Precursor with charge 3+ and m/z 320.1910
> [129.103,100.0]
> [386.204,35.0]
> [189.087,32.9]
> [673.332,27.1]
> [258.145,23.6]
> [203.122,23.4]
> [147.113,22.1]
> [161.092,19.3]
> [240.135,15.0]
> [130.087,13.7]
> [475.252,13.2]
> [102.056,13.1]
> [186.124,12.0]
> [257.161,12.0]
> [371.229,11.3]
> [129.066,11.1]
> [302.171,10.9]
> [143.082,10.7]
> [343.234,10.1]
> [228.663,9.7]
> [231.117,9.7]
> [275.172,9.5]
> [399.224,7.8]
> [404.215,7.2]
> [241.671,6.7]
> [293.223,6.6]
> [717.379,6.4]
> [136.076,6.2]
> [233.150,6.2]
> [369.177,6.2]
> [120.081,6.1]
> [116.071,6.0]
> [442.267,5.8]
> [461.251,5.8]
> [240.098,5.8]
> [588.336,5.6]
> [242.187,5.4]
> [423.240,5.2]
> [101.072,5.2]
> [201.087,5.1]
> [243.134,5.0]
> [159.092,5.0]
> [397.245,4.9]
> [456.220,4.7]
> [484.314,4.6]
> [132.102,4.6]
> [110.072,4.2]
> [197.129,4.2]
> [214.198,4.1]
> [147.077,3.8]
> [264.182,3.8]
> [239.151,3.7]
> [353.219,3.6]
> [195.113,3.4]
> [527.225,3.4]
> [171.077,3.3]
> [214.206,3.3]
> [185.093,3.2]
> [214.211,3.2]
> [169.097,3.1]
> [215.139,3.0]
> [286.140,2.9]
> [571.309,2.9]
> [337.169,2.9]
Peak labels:
- y1 +K, 147.11
- y2 +Q, 275.17
- y3 +E, 404.22
- y4 +A, 475.25
- y5 +L, 588.34
- y6 +E, 717.38
- y7(2+) +K, 423.24
- b2 +LK, 242.19
- b3 +E, 371.23
- b4 +L, 484.31
- y1-H2O, 129.10
- y1-NH3, 130.09
- y2-H2O, 257.16
- y2-NH3, 258.15
- y3-H2O, 386.20
- y5-NH3, 571.31
- b3-H2O, 353.22
- a3, 343.23
- int(KELA), 442.27
- imm(Q), 101.07
- imm(E), 102.06
First choice: LKELAEQK
ID confidence: 0.99
PTMs: none
Precursor mass error: +1.7 ppm
Bond coverage: 7 of 7
Neutral mass: 957.551 Da

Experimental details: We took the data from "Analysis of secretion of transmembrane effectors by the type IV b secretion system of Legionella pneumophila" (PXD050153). Organism(s): Legionella pneumophila. Proteins were digested with trypsin. MS instrument: Q Exactive | fragmentation: HCD.